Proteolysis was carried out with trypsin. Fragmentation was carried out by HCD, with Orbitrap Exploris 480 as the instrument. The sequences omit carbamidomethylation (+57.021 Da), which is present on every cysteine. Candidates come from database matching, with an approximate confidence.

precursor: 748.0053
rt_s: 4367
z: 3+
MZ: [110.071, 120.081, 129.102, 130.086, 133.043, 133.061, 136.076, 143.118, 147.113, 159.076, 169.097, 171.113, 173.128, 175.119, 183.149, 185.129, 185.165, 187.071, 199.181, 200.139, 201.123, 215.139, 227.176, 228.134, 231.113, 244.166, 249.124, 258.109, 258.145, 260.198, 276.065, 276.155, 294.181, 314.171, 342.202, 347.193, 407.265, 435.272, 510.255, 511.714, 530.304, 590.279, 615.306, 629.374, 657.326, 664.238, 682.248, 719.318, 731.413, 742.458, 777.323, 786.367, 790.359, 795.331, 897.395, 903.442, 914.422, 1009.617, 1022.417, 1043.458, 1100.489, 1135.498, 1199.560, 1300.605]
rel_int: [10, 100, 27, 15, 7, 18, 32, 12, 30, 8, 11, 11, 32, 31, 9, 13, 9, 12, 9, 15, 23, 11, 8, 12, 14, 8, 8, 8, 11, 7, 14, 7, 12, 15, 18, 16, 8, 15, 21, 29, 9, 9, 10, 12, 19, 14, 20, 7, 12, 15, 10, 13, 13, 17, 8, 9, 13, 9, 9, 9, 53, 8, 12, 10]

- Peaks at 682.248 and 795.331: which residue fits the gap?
  For a gap of 113.083, the match is leucine or isoleucine (L/I), with residue mass 113.084.

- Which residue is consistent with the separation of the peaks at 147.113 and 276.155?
  The residue matching the gap of 129.042 is glutamate (E), residue mass 129.043.

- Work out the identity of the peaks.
  147.113	y1 +K
276.155	y2 +E
347.193	y3 +A
510.255	y4 +Y
657.326	y5 +F
786.367	y6 +E
914.422	y7 +Q
1100.489	y9 +GE
1300.605	y11 +TV
276.065	b2 +DC
682.248	b6
795.331	b7 +I
1043.458	b9 +FT
129.102	y1-H2O
130.086	y1-NH3
258.145	y2-H2O
897.395	y7-NH3
664.238	b6-H2O
777.323	b7-H2O
159.076	GT internal
173.128	TV-CO internal
187.071	GE internal
201.123	TV internal
231.113	TF-H2O internal
249.124	TF internal
258.109	EQ internal
120.081	F immonium
133.043	C(cam) immonium
136.076	Y immonium

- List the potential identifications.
  DCGTTFIFTVGEQEFYAEK - 99%

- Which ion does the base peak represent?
  At m/z 120.081: F immonium, corresponding to the immonium ion of phenylalanine.

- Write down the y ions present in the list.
  y1, y2, y3, y4, y5, y6, y7, y9 and y11.